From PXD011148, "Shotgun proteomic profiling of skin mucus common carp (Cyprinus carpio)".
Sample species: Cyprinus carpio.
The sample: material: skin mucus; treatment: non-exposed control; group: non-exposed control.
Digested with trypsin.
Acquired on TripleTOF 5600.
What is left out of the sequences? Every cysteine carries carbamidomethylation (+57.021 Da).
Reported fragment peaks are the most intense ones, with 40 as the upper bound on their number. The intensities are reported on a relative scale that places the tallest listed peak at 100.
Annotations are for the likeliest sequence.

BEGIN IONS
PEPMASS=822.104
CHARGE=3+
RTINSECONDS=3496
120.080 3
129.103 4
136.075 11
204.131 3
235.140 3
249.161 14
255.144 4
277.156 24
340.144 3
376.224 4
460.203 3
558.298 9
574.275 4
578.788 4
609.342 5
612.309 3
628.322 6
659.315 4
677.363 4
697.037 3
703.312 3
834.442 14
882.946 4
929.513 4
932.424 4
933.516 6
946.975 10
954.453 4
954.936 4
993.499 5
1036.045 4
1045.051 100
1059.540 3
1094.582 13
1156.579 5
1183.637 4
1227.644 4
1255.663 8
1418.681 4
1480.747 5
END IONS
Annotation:
| m/z | ion |
|---|---|
| 136.075 | imm. Y |
| 249.161 | a2 |
| 255.144 | y2-17 |
| 277.156 | b2 |
| 376.224 | b3 |
| 558.298 | y5 |
| 697.037 | y18(3+) |
| 834.442 | y7 |
| 882.946 | y15(2+) |
| 933.516 | y8 |
| 946.975 | y16(2+) |
| 1036.045 | y18-18(2+) |
| 1045.051 | y18(2+) |
| 1094.582 | y19(2+) |
| 1480.747 | y13 |
Top hit: YLVPVQQRPAESYVYLSQAPR
ID confidence: 0.90
PTMs: none | Elemental formula: C113H174N30O32 | Theoretical neutral mass: 2463.2910 Da | Explained intensity: 70% | Bonds covered: 8 of 20 | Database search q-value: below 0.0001 | Organism: Cyprinus carpio | Residues the ladder does not order: Y1-L2, P4-V5, Q7-R8, P9-Y13, Y15-L16, S17-R21